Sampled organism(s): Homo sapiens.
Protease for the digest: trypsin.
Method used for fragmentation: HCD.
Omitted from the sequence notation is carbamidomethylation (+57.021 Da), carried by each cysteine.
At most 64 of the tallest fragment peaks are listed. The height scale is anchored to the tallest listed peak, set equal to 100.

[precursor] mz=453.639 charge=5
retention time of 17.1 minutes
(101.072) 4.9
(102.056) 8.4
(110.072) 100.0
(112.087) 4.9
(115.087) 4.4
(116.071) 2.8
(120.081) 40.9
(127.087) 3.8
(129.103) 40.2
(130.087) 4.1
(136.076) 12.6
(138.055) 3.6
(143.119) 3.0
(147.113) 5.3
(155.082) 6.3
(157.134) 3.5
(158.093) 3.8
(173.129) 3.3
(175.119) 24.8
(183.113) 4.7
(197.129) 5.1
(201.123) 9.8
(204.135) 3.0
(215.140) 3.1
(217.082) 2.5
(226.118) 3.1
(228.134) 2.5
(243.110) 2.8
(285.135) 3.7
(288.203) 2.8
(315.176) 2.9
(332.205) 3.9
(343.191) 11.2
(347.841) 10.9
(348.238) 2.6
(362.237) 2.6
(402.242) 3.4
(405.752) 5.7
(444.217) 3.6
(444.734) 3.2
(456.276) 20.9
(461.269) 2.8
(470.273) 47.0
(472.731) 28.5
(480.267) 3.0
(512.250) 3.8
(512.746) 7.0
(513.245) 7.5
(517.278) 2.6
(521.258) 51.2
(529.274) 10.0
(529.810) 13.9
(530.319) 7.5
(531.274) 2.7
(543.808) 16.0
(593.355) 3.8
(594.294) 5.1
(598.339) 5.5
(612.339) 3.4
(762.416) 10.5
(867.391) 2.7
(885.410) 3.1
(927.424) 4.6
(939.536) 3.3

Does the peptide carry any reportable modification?
No.

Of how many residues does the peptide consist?
Residues: 19.

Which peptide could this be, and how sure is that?
RRPSLLSEFHPGSDRPQER
Match confidence: confident

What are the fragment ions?
175.119 y1
529.274 y4
343.191 y5^2
444.217 y7^2
472.731 y8^2
521.258 y9^2
347.841 y9^3
362.237 b6^2
405.752 b7^2
939.536 b8
470.273 b8^2
543.808 b9^2
612.339 b10^2
158.093 y1-NH3
512.250 y4-NH3
927.424 y8-NH3
512.746 y9-NH3^2
480.267 b4-NH3
593.355 b5-NH3
461.269 b8-H2O^2
127.087 internal PG-CO
155.082 internal PG
173.129 internal SL-CO
183.113 internal SL-H2O
201.123 internal SL
217.082 internal SE
226.118 internal PQ
285.135 internal FH
513.245 internal PGSDR
101.072 Q immonium
102.056 E immonium
110.072 H immonium
112.087 R-NH3 immonium
120.081 F immonium